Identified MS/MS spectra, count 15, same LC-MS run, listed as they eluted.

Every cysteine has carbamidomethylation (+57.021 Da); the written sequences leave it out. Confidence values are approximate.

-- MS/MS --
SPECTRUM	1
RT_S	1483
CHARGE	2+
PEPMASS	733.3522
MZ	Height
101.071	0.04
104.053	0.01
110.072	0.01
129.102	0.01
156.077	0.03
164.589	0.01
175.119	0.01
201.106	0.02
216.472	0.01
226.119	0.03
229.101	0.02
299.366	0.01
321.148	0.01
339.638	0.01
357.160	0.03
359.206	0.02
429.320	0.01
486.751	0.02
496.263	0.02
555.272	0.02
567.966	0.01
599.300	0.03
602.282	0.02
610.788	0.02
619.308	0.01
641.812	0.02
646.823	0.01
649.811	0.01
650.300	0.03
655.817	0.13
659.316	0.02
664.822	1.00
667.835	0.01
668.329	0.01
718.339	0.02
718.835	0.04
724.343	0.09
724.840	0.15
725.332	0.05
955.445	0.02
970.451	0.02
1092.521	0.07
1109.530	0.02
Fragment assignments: 156.08: y1+ +H | 496.26: y4+ +SPR | 1109.53: y10+ | 555.27: y10++ | 619.31: y11++ +Q | 667.84: y12++ +P | 229.10: b2+ +MP | 357.16: b3+ +Q | 970.45: b9+ | 655.82: b12++ +SPR | 1092.52: y10-NH3+ | 610.79: y11-NH3++ | 659.32: y12-NH3++ | 646.82: b12-H2O++ | 201.11: a2+ | 724.34: prec-H2O++ | 724.84: prec-NH3++ | 101.07: immonium Q | 104.05: immonium M | 110.07: immonium H
Sequence: MPQPSSGRESPRH
Conf.: 0.90
Monoisotopic mass: 1464.6892 Da | Protein match: NADH dehydrogenase [ubiquinone] flavoprotein 3, mitochondrial (NDUFV3, P56181) | Protein positions: 96-108 | Residues the ladder does not order: P4-E9, S10-R12

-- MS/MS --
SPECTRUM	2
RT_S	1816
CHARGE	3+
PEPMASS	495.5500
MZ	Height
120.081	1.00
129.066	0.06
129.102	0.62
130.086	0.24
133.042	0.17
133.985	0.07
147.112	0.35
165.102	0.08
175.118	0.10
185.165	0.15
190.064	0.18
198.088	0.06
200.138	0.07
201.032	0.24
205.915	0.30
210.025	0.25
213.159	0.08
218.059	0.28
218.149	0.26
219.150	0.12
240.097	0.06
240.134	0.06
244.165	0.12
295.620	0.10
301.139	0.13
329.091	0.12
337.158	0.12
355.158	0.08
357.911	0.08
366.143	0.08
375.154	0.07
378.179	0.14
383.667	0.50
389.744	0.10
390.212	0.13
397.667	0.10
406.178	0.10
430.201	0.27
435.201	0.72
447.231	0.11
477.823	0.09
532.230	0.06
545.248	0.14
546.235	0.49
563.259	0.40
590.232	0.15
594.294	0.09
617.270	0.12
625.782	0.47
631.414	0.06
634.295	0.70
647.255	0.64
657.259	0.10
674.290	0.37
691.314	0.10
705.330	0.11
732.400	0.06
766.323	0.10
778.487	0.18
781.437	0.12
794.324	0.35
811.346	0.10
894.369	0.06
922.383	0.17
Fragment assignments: 147.11: y1+ +K | 218.15: y2+ +A | 378.18: y3+ +C | 435.20: y4+ +G | 563.26: y5+ +Q | 691.31: y6+ +Q | 634.30: y11++ | 218.06: b2+ +GC | 532.23: b5+ +GRT | 647.26: b6+ +D | 794.32: b7+ +F | 397.67: b7++ | 922.38: b8+ +Q | 129.10: y1-H2O+ | 130.09: y1-NH3+ | 200.14: y2-H2O+ | 546.24: y5-NH3+ | 674.29: y6-NH3+ | 625.78: y11-NH3++ | 190.06: a2+ | 766.32: a7+ | 430.20: int. GRTD | 120.08: immonium F | 133.04: immonium C(cam)
Sequence: GCGRTDFQQGCAK
Conf.: 0.99
Monoisotopic mass: 1483.6296 Da | Residues the ladder does not order: G1-C2, G3-T5

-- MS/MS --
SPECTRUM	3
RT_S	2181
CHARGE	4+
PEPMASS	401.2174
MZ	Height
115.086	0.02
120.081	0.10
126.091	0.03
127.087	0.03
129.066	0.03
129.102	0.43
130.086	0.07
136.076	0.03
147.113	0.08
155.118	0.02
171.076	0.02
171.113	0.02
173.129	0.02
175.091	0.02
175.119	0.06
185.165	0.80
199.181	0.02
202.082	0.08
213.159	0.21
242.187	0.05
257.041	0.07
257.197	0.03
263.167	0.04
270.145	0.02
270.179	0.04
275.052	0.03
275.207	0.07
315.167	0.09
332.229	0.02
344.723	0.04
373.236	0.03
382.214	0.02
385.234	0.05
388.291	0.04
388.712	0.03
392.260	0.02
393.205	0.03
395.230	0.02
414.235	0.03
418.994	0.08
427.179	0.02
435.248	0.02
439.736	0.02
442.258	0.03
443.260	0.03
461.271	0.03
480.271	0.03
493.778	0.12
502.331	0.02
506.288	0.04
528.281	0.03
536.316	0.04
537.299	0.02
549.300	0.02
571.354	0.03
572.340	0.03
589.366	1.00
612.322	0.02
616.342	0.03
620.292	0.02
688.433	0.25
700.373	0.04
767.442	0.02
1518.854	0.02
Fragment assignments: 147.11: y1+ +K | 275.21: y2+ +K | 388.29: y3+ +I | 502.33: y4+ +N | 589.37: y5+ +S | 688.43: y6+ +V | 344.72: y6++ | 129.10: y1-H2O+ | 130.09: y1-NH3+ | 257.20: y2-H2O+ | 571.35: y5-H2O+ | 572.34: y5-NH3+ | 315.17: int. SNI | 414.24: int. VSNI | 443.26: int. SNIK
Sequence: TQQQVEAEVSNIKK
Conf.: 0.90
Monoisotopic mass: 1600.8420 Da | Protein match: COP9 signalosome complex subunit 7b (Cops7b, Q8BV13) | Protein positions: 205-218 | Residues the ladder does not order: T1-E8

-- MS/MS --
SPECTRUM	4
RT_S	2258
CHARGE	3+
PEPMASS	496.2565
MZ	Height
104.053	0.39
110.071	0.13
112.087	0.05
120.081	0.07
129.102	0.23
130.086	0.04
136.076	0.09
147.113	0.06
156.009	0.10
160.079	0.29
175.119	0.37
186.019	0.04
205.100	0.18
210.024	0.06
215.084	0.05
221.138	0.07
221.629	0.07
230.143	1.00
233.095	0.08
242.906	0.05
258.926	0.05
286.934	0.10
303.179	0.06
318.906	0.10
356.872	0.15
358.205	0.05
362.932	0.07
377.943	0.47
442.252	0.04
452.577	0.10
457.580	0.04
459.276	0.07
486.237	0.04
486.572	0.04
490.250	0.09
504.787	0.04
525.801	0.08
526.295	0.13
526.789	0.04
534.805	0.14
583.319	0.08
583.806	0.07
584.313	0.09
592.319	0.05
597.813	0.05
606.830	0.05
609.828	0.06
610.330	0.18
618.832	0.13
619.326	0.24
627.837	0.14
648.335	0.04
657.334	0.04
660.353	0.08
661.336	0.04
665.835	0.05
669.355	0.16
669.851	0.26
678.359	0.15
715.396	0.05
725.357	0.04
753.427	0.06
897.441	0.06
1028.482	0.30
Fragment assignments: 175.12: y1+ +R | 459.28: y3+ +QR | 230.14: y3++ | 534.81: y9++ | 592.32: y10++ +D | 627.84: y11++ +A | 678.36: y12++ +T | 452.58: y12+++ | 233.10: b2+ +MT | 1028.48: b10+ | 442.25: y3-NH3+ | 221.63: y3-NH3++ | 525.80: y9-H2O++ | 526.30: y9-NH3++ | 583.81: y10-NH3++ | 618.83: y11-H2O++ | 619.33: y11-NH3++ | 669.36: y12-H2O++ | 669.85: y12-NH3++ | 215.08: b2-H2O+ | 205.10: a2+ | 490.25: prec-H2O+++ | 104.05: immonium M | 112.09: immonium R-NH3 | 584.31: y10-NH3++ isotope
Sequence: MTADGRLPADQRR
Conf.: 0.99
Monoisotopic mass: 1485.7470 Da | Residues the ladder does not order: G5-D10, Q11-R12

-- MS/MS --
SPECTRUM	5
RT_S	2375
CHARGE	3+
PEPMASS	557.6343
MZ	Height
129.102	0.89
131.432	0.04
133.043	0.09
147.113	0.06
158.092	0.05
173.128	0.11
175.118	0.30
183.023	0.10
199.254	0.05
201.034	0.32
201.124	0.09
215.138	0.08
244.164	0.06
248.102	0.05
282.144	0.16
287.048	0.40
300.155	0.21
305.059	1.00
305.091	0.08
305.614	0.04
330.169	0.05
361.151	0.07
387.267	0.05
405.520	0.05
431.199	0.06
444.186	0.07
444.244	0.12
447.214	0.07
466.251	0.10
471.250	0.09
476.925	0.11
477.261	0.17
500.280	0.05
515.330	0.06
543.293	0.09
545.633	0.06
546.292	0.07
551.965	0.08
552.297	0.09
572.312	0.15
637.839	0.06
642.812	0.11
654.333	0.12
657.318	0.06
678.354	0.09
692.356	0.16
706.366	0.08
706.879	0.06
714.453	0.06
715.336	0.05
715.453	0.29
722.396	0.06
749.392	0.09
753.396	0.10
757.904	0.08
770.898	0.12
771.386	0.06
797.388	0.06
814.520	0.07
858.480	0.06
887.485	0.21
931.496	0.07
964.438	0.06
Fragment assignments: 175.12: y1+ +R | 387.27: y3+ +VL | 515.33: y4+ +Q | 858.48: y7+ +NQT | 572.31: y9++ +ER | 476.93: y11+++ +RE | 657.32: b5+ | 642.81: b10++ | 692.36: b11++ +V | 158.09: y1-NH3+ | 706.37: y11-NH3++ | 770.90: y12-NH3++ | 215.14: a2+ | 551.97: prec-NH3+++ | 477.26: y11+++ isotope | 552.30: prec-NH3+++ isotope
Sequence: LEREERNQTQVLR
Conf.: 0.98
Monoisotopic mass: 1669.8860 Da | Residues the ladder does not order: L1-E2, R3-E4, N7-T9

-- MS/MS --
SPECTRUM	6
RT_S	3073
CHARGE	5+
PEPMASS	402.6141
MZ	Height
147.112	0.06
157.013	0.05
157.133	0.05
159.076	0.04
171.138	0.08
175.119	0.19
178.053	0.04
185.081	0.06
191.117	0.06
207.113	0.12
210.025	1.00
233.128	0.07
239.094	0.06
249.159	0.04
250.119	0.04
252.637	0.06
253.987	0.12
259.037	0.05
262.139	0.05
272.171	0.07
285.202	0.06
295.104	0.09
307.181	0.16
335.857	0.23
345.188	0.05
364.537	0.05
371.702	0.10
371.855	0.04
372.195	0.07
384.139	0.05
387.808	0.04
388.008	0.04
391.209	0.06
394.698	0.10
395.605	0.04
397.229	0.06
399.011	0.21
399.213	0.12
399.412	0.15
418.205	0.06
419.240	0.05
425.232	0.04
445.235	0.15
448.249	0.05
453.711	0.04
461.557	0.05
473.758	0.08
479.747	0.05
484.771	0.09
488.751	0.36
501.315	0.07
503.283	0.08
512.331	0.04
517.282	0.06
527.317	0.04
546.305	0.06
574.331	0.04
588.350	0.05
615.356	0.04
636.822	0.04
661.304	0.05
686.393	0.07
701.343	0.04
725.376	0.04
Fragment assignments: 175.12: y1+ +R | 272.17: y2+ +P | 307.18: y5++ +NRA | 371.70: y6++ +E | 445.24: y7++ +F | 488.75: y8++ +S | 371.86: y9+++ +H | 391.21: y17^5 | 512.33: b5+ | 517.28: b10++ | 345.19: b10+++ | 725.38: y6-NH3+ | 479.75: y8-H2O++ | 399.01: prec-H2O^5 | 399.21: prec-NH3^5 | 399.41: prec-NH3^5 isotope
Sequence: GGLRKPEASHSFENRAPR
Conf.: 0.90
Monoisotopic mass: 2008.0351 Da | Protein match: Isoform 2 of NADH dehydrogenase [ubiquinone] flavoprotein 3, mitochondrial (NDUFV3, P56181-2) | Protein positions: 183-200 | Residues the ladder does not order: G2-K5, P6-S9, N14-A16

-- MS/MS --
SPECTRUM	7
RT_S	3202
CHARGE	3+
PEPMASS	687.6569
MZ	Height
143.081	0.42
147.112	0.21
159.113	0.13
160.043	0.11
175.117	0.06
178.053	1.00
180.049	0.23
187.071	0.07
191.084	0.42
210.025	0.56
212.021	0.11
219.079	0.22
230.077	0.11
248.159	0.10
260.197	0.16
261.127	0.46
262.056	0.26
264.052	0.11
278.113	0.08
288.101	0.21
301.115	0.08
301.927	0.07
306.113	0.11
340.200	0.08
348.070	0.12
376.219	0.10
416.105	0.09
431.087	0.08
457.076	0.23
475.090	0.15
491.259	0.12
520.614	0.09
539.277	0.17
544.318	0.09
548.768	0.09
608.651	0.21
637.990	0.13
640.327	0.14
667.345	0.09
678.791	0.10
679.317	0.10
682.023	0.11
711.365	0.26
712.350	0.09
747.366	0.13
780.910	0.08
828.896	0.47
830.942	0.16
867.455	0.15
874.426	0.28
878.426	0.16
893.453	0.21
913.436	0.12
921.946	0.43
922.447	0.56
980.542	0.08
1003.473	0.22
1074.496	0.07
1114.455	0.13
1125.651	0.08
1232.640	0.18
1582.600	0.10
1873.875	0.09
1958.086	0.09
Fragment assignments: 147.11: y1+ +K | 893.45: y8+ | 1232.64: y11+ +PNK | 667.35: y12++ +T | 747.37: y13++ +C | 828.90: y14++ +Y | 878.43: y15++ +V | 921.95: y16++ +S | 219.08: b2+ +SM | 306.11: b3+ +S | 913.44: y16-NH3++ | 288.10: b3-H2O+ | 191.08: a2+ | 278.11: a3+ | 340.20: int. PNK | 922.45: y16++ isotope
Sequence: SMSVYCTPNKPSRTSMSK
Conf.: 0.90
Monoisotopic mass: 2059.9489 Da | Residues the ladder does not order: S1-M2, P8-K10, P11-S17

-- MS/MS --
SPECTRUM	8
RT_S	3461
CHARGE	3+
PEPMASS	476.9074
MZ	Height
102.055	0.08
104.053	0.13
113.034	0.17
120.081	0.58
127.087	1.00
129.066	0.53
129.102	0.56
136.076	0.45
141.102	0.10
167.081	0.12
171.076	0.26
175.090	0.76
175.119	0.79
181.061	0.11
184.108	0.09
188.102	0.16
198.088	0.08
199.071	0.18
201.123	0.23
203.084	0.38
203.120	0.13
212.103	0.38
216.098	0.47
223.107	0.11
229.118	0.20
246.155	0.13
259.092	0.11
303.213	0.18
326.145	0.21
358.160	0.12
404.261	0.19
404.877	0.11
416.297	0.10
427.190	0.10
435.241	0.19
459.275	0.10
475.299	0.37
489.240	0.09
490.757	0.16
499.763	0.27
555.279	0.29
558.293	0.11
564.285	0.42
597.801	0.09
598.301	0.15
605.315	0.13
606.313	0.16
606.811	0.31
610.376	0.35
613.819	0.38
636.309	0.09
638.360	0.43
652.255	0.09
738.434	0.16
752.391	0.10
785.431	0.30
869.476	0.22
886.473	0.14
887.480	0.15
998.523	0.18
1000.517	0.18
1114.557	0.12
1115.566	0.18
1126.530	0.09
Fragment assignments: 175.12: y1+ +R | 303.21: y2+ +K | 416.30: y3+ +L | 610.38: y5+ +GH | 738.43: y6+ +Q | 869.48: y7+ +M | 435.24: y7++ | 998.52: y8+ +E | 499.76: y8++ | 564.29: y9++ +E | 613.82: y10++ +V | 203.08: b2+ +AM | 490.76: y8-H2O++ | 555.28: y9-H2O++ | 175.09: a2+ | 358.16: int. VEE | 102.06: immonium E | 104.05: immonium M
Sequence: AMVEEMQGHLKR
Conf.: 0.99
Monoisotopic mass: 1427.7013 Da | Protein match: Transducin beta-like protein 2 (TBL2, Q9Y4P3) | Protein positions: 407-418 | Residues the ladder does not order: A1-M2, G8-H9

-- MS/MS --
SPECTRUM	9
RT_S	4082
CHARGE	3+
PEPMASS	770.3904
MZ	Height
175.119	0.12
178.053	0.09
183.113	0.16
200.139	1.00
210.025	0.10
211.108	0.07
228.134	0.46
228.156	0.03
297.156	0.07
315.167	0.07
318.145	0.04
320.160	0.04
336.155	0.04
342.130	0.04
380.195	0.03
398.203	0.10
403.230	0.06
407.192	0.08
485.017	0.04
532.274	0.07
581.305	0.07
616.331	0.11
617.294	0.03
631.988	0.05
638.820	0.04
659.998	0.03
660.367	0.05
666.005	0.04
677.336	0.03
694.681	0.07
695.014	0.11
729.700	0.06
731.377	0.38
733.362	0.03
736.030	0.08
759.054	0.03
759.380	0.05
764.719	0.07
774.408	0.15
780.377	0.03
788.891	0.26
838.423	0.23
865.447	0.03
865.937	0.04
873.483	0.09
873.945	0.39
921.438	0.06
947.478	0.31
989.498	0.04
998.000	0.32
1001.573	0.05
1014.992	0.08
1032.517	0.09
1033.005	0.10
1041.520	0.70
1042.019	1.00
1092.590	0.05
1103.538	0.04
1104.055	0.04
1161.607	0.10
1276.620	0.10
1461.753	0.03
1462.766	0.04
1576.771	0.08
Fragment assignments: 175.12: y1+ +R | 403.23: y3+ +VE | 532.27: y4+ +E | 660.37: y5+ +K | 774.41: y6+ +N | 873.48: y7+ +V | 1001.57: y8+ +K | 1161.61: y9+ +C | 581.31: y9++ | 1276.62: y10+ +D | 638.82: y10++ | 1461.75: y12+ +GK | 731.38: y12++ | 1576.77: y13+ +D | 788.89: y13++ | 838.42: y14++ +V | 873.95: y15++ +A | 947.48: y16++ +F | 998.00: y17++ +T | 1041.52: y18++ +S | 694.68: y18+++ | 228.13: b2+ +NL | 315.17: b3+ +S | 780.38: y13-NH3++ | 989.50: y17-NH3++ | 1032.52: y18-H2O++ | 1033.01: y18-NH3++ | 211.11: b2-NH3+ | 297.16: b3-H2O+ | 398.20: b4-H2O+ | 617.29: b6-NH3+ | 759.38: b14-H2O++ | 200.14: a2+ | 764.72: prec-NH3+++ | 318.15: int. STF-H2O | 320.16: int. TFA | 336.16: int. STF | 407.19: int. STFA | 695.01: y18+++ isotope | 1042.02: y18++ isotope | 1462.77: y12+ isotope
Sequence: NLSTFAVDGKDCKVNKEVER
Conf.: 0.99
Monoisotopic mass: 2308.1481 Da | Residues the ladder does not order: N1-L2, G9-K10, V18-E19

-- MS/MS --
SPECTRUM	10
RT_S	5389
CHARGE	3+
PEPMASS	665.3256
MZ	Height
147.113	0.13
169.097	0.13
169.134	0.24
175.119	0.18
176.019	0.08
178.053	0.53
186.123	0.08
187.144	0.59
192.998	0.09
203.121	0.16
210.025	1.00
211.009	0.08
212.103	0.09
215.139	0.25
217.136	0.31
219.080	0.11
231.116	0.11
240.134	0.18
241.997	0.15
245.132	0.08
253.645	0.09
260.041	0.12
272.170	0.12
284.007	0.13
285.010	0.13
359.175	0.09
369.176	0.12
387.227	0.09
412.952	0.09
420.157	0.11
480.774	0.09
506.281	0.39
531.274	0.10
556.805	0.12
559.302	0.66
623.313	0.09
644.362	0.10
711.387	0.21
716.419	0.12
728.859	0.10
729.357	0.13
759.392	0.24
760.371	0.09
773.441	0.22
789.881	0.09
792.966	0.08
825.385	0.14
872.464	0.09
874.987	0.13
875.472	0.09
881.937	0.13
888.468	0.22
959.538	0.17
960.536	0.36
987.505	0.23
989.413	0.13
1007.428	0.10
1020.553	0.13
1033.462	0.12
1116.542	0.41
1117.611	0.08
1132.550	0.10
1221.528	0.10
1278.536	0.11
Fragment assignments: 175.12: y1+ +R | 272.17: y2+ +P | 506.28: y4+ +PH | 253.65: y4++ | 716.42: y6+ +PL | 773.44: y7+ +G | 387.23: y7++ | 888.47: y8+ +D | 1007.43: b9+ | 1221.53: b11+ +VD | 1278.54: b12+ +G | 245.13: y4-NH3++ | 989.41: b9-H2O+ | 219.08: a2+
Sequence: DMPRSEFGSVDGPLPHPR
Conf.: 0.90
Monoisotopic mass: 1992.9476 Da | Protein match: Transport and Golgi organization protein 1 homolog (MIA3, Q5JRA6) | Protein positions: 1698-1715 | Residues the ladder does not order: D1-S9, P13-L14, P15-H16

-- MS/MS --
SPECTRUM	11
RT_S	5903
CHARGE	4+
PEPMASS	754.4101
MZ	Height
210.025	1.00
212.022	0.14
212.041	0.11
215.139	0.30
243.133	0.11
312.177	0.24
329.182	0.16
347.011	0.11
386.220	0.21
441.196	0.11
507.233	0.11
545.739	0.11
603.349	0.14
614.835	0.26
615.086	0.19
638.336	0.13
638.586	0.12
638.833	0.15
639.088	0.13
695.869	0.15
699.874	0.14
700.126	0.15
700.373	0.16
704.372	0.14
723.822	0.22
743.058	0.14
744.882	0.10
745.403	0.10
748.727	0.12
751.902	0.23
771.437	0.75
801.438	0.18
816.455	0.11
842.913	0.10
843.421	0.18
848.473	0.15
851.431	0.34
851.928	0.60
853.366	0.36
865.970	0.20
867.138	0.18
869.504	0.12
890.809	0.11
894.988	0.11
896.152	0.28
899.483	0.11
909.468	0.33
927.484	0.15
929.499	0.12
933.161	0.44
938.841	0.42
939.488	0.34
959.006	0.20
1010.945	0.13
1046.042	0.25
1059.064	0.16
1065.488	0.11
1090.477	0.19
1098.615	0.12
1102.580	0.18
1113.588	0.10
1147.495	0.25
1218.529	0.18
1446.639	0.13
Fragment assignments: 603.35: y5+ | 771.44: y7+ +PA | 386.22: y7++ | 899.48: y8+ +Q | 751.90: y13++ | 801.44: y14++ +V | 865.97: y15++ +E | 909.47: y16++ +S | 959.01: y17++ +V | 1046.04: y19++ +SS | 1102.58: y20++ +I | 867.14: y24+++ | 896.15: y25+++ +S | 938.84: y26+++ +Q | 329.18: b3+ +SIQ | 1098.62: b11+ | 748.73: b21+++ | 1113.59: b21-H2O++
Sequence: SIQSGPLKISSVSEVMKESKQPASQLQK
Conf.: 0.90
Monoisotopic mass: 3013.6118 Da | Protein match: MICOS complex subunit MIC60 (IMMT, Q16891) | Protein positions: 103-130 | Residues the ladder does not order: S1-I2, G5-K8, M16-K20, P22-A23, S24-K28

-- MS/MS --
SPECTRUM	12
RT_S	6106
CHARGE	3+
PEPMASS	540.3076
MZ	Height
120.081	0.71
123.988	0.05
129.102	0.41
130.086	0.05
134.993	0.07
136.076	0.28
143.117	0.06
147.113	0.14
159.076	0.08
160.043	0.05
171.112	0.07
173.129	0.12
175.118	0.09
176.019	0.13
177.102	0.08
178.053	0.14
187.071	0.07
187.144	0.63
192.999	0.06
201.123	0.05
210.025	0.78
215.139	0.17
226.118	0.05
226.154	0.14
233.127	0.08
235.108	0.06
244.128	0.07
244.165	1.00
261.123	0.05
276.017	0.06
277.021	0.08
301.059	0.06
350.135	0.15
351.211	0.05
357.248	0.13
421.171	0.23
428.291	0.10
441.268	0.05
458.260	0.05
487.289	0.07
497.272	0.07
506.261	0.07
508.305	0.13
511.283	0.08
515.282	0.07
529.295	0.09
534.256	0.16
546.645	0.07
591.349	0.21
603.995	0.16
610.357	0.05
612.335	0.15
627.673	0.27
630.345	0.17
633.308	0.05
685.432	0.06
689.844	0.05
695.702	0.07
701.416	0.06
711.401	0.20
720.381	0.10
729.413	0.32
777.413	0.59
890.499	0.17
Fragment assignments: 147.11: y1+ +K | 244.17: y2+ +P | 357.25: y3+ +L | 428.29: y4+ +A | 591.35: y5+ +Y | 777.41: y7+ +GE | 890.50: y8+ +L | 215.14: b2+ +TL | 458.26: b4+ +DK | 529.30: b5+ +A | 630.35: b6+ +T | 729.41: b7+ +V | 129.10: y1-H2O+ | 130.09: y1-NH3+ | 226.15: y2-H2O+ | 511.28: b5-H2O+ | 612.34: b6-H2O+ | 711.40: b7-H2O+ | 187.14: a2+ | 701.42: a7+ | 143.12: int. LG-CO | 159.08: int. GE-CO | 171.11: int. LG | 173.13: int. TV-CO | 187.07: int. GE | 201.12: int. TV | 235.11: int. YA | 244.13: int. DK | 350.14: int. GEY | 421.17: int. GEYA | 136.08: immonium Y
Sequence: TLDKATVLGEYALPK
Conf.: 0.99
Monoisotopic mass: 1617.8978 Da | Protein match: 1,25-dihydroxyvitamin D(3) 24-hydroxylase, mitochondrial (CYP24A1, Q07973) | Protein positions: 397-411 | Residues the ladder does not order: T1-L2, D3-K4, G9-E10

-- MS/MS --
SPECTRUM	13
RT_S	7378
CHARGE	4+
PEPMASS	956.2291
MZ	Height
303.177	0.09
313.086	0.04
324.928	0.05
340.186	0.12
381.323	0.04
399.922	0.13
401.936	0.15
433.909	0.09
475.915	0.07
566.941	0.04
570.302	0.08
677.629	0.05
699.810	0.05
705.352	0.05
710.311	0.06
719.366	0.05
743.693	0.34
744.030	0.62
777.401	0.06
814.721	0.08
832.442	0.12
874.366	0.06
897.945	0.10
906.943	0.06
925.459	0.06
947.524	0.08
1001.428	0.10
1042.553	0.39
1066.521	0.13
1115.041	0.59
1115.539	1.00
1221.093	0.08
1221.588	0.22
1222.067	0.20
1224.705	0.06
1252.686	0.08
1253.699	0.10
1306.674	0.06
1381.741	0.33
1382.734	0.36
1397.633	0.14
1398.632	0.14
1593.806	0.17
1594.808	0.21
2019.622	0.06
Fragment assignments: 303.18: y3+ +GAR | 710.31: y6+ +YED | 1001.43: y8+ +QY | 1397.63: y12+ | 1066.52: y18++ | 1115.04: y19++ +P | 743.69: y19+++ | 1221.09: y21++ +PD | 1042.55: b10+ | 570.30: b11++ +P | 1252.69: b12+ +I | 1381.74: b13+ +E | 1593.81: b15+ +PD | 340.19: int. PIE | 744.03: y19+++ isotope | 1115.54: y19++ isotope | 1221.59: y21++ isotope | 1253.70: b12+ isotope | 1382.73: b13+ isotope | 1398.63: y12+ isotope | 1594.81: b15+ isotope
Sequence: VSTDLLREGAPIEPDPPVSHWKPEAVQYYEDGAR
Conf.: 0.90
Monoisotopic mass: 3820.8697 Da | Residues the ladder does not order: V1-A10, P14-D15, P17-K22, P23-V26, Q27-Y28, Y29-D31, G32-R34

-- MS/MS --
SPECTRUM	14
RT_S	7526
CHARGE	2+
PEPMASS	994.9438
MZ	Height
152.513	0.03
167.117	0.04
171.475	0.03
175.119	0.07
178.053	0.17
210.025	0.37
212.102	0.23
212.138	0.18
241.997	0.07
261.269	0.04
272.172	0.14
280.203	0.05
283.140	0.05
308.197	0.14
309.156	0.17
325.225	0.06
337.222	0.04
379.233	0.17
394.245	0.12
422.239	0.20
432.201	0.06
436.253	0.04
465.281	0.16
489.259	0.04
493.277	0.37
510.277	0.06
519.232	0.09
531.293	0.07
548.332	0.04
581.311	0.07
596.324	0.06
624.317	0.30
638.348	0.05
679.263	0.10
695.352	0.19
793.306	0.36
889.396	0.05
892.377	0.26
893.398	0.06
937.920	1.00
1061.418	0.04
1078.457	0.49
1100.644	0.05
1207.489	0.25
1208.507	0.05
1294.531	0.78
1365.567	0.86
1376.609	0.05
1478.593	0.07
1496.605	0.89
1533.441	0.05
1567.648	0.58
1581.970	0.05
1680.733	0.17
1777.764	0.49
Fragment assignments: 175.12: y1+ +R | 272.17: y2+ +P | 432.20: y3+ +C | 519.23: y4+ +S | 679.26: y5+ +C | 793.31: y6+ +N | 892.38: y7+ +V | 1078.46: y8+ +W | 1207.49: y9+ +E | 1294.53: y10+ +S | 1365.57: y11+ +A | 1496.61: y12+ +M | 1567.65: y13+ +A | 1680.73: y14+ +L | 1777.76: y15+ +P | 889.40: y15++ | 937.92: y16++ +P | 212.10: b3+ +GGP | 309.16: b4+ +P | 422.24: b5+ +L | 493.28: b6+ +A | 624.32: b7+ +M | 695.35: b8+ +A | 1061.42: y8-NH3+ | 1478.59: y12-H2O+ | 394.25: a5+ | 465.28: a6+ | 596.32: a7+ | 308.20: int. PPL | 379.23: int. PPLA | 510.28: int. PPLAM | 581.31: int. PPLAMA
Sequence: GGPPLAMASEWVNCSCPR
Conf.: 0.99
Monoisotopic mass: 1987.8703 Da | Protein match: Leucine--tRNA ligase, mitochondrial (LARS2, Q15031) | Protein positions: 491-508 | Residues the ladder does not order: none

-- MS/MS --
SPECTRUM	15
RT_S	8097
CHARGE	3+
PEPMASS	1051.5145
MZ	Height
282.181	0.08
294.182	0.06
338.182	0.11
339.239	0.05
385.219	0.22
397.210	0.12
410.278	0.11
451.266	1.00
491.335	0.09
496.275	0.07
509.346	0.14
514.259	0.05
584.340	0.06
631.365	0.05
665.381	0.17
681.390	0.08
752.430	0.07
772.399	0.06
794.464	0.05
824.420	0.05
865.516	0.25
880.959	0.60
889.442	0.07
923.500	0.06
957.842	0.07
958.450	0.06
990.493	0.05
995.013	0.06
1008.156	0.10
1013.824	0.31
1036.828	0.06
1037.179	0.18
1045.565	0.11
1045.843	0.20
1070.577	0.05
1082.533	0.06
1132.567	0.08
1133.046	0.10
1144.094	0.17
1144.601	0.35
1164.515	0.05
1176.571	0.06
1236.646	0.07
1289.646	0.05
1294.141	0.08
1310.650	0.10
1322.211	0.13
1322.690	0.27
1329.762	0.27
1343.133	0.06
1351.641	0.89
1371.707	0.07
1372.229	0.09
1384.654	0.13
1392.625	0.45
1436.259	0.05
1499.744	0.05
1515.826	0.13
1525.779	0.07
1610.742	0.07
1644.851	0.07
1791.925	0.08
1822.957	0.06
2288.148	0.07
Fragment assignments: 451.27: y3+ +YRL | 889.44: y7+ | 990.49: y8+ +T | 1176.57: y9+ +W | 1289.65: y10+ +L | 880.96: y14++ | 995.01: y16++ +ID | 1384.65: y22++ | 385.22: b3+ +RLD | 514.26: b4+ +E | 1164.52: b9+ | 1392.63: b11+ +ID | 1610.74: b13+ +AF | 1132.57: b18++ | 1294.14: b21++ +PPE | 1351.64: b22++ +D | 1525.78: y12-NH3+ | 1343.13: b22-NH3++ | 1045.84: prec-NH3+++
Sequence: RLDEYTQEEIDAFPRLWTPPEDYRL
Conf.: 0.90
Monoisotopic mass: 3151.5251 Da | Protein match: Large ribosomal subunit protein uL13m (MRPL13, Q9BYD1) | Protein positions: 154-178 | Residues the ladder does not order: R1-D3, Y5-E9, I10-D11, A12-F13, P14-R15, P19-E21, Y23-L25

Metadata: Organisms in this study: Homo sapiens and Mus musculus. The peptides come from proteins digested with trypsin. Data acquired on Q Exactive.